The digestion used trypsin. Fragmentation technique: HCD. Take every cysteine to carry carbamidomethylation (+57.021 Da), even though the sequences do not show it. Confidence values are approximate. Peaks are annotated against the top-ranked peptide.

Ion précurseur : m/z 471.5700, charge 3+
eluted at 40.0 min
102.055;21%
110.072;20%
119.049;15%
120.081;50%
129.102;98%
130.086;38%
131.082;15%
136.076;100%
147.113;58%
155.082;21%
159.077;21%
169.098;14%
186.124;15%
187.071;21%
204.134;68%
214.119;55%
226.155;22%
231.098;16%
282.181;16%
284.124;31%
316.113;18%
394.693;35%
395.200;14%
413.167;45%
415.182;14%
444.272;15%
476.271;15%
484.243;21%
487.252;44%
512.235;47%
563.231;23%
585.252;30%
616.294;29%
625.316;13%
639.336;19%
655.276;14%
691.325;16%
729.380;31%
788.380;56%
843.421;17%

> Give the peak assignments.
147.11  y1
204.13  y2
563.23  y5
691.33  y6
788.38  y7
394.69  y7^2
155.08  b2
284.12  b3
413.17  b4
512.24  b5
625.32  b6
129.10  y1-18
130.09  y1-17
186.12  y2-18
484.24  a5
316.11  GEE internal
415.18  GEEV internal
585.25  PKDEN(+0.98) internal
102.06  Imm-E

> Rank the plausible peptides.
PGEEVIPKDEN(+0.98)GK
Posterior probability: 99%

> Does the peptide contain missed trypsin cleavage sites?
Number missed: 1, directly after K8.

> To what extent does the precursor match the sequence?
m/z calculated: 471.5683. Resulting error: +3.6 ppm.